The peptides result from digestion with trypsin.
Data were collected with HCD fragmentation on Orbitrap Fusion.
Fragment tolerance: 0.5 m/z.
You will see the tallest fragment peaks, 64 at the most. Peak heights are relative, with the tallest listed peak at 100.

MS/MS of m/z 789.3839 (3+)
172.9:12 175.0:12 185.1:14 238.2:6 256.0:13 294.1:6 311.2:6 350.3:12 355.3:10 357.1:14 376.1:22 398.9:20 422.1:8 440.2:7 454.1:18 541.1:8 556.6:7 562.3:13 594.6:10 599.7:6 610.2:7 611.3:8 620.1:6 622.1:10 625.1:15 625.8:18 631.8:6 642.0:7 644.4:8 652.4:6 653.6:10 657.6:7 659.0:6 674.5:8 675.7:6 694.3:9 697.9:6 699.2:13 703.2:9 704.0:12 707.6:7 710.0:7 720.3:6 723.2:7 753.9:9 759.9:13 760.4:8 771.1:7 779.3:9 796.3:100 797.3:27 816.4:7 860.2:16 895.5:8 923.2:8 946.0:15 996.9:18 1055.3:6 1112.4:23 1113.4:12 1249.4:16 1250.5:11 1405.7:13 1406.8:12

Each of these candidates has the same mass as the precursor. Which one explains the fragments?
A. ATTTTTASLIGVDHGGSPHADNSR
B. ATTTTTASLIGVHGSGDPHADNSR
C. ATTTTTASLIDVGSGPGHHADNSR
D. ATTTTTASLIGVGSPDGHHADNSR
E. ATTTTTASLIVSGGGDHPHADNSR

It's B: ATTTTTASLIGVHGSGDPHADNSR.

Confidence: 0.99
Fragment annotation: 796.3 [y7], 797.3 [y7+i], 1112.4 [y11], 376.1 [y3], 398.9 [y7²⁺], 996.9 [y20²⁺], 1249.4 [y12], 860.2 [y17²⁺], 946.0 [y19²⁺], 357.1 [b4-H2O], 759.9 [y15²⁺], 256.0 [b3-H2O], 699.2 [y6], 1405.7 [y14], 562.3 [y5], 350.3 [y6²⁺], 1113.4 [y11+i], 1406.8 [y14+i], 175.0 [y1], 172.9 [b2], 1250.5 [y12+i], 779.3 [y7-NH3], 703.2 [y14²⁺], 694.3 [y14-H2O²⁺], 895.5 [y18²⁺], 816.4 [y16²⁺], 1055.3 [y10]